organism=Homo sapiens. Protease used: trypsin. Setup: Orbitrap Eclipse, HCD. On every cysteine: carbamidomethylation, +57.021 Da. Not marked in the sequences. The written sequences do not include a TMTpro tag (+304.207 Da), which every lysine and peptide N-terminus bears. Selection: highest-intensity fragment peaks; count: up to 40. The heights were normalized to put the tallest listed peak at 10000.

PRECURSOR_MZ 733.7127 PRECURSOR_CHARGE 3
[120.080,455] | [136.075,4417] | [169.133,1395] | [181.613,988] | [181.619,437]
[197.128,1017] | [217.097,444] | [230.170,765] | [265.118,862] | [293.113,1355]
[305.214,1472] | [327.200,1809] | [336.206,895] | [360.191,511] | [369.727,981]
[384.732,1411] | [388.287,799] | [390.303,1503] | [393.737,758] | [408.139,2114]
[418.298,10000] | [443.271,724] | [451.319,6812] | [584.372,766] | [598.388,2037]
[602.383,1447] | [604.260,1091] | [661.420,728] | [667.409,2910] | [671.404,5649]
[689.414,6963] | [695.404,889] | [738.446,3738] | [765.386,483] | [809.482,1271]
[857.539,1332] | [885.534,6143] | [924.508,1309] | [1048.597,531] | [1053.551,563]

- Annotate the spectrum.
  451.319: y1; 598.388: y2; 765.386: y3; 418.298: b1; 602.383: b3; 689.414: b4; 885.534: b6; 1048.597: b7; 667.409: y3-H3PO4; 738.446: y4-H3PO4; 369.727: y4-H3PO4^2; 809.482: y5-H3PO4; 924.508: y6-H3PO4; 1053.551: y7-H3PO4; 584.372: b3-H2O; 671.404: b4-H2O; 390.303: a1; 661.420: a4; 857.539: a6; 169.133: int(PV-CO); 197.128: int(PV); 265.118: int(YE-CO); 293.113: int(YE); 360.191: int(PVY); 408.139: int(YED); 604.260: int(PVYED); 120.080: F immonium; 136.075: Y immonium; 305.214: tag ion

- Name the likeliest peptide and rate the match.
  LPSSPVYEDAAS[+79.9663]FK - firm